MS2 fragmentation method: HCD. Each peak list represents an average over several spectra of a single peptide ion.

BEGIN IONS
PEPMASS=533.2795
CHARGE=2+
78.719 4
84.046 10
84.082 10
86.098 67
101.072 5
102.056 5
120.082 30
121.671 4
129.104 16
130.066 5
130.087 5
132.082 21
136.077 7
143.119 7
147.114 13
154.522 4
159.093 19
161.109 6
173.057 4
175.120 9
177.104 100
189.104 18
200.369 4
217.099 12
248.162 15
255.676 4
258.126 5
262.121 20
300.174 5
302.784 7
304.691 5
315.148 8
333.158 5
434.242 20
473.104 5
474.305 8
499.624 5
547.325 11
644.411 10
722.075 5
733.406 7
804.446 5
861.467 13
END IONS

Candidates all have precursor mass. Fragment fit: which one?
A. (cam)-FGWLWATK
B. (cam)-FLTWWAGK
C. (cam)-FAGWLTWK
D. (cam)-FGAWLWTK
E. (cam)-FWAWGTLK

Option D, (cam)-FGAWLWTK. b and y ions matched: 5 for A, 2 for B, 6 for C, 9 for D and 2 for E.

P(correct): 99%
Assignments: y1 = 147.114, y2 = 248.162, y3 = 434.242, y4 = 547.325, y5 = 733.406, y6 = 804.446, y7 = 861.467, b2 = 262.121, b3 = 333.158, y1-18 = 129.104, y1-17 = 130.087, b3-18 = 315.148, a1 = 177.104, internal AW = 258.126, internal WL = 300.174, K-17 immonium = 84.082, L/I immonium = 86.098, F immonium = 120.082, W immonium = 159.093